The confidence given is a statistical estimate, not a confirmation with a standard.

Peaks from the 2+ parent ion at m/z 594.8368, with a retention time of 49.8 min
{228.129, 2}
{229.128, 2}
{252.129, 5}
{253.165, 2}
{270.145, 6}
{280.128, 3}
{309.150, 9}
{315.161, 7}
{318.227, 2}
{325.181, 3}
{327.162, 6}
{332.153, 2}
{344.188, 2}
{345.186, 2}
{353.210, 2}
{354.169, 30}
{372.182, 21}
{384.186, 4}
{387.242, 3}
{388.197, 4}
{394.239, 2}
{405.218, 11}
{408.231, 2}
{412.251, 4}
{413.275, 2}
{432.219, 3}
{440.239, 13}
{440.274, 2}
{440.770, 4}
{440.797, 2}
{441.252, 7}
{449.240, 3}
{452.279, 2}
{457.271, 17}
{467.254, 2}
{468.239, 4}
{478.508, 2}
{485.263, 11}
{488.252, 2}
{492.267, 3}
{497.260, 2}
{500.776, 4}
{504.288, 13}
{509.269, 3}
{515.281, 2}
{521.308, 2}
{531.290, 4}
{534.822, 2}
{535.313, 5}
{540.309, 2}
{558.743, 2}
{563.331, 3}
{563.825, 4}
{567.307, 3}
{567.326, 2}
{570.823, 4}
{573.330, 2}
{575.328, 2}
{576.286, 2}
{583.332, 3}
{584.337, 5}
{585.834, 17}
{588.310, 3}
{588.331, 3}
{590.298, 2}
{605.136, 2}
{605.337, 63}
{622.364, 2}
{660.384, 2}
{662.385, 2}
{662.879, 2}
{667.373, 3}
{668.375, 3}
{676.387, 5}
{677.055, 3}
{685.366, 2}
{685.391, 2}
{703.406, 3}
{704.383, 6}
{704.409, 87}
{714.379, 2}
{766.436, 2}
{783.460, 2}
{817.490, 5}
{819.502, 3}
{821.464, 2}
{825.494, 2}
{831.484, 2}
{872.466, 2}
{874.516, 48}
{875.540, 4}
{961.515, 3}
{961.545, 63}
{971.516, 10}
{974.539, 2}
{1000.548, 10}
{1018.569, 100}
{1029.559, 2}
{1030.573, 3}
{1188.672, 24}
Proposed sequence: (+57.02)-IGSGLVTVMVR
P(correct): 80%
Observed mass: 1187.659 Da
Peak labels:
* 405.22 = y3
* 504.29 = y4
* 605.34 = y5
* 704.41 = y6
* 817.49 = y7
* 874.52 = y8
* 961.55 = y9
* 1018.57 = y10
* 228.13 = b2
* 315.16 = b3
* 372.18 = b4
* 485.26 = b5
* 584.34 = b6
* 685.39 = b7
* 388.20 = y3-17
* 588.31 = y5-17
* 344.19 = y6-17^2
* 1000.55 = y10-18
* 500.78 = y10-18^2
* 354.17 = b4-18
* 467.25 = b5-18
* 667.37 = b7-18
* 766.44 = b8-18
* 457.27 = a5
* 585.83 = precursor-18^2
* 1188.67 = precursor
* 413.28 = internal-LVTV

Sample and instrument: Digestion: trypsin.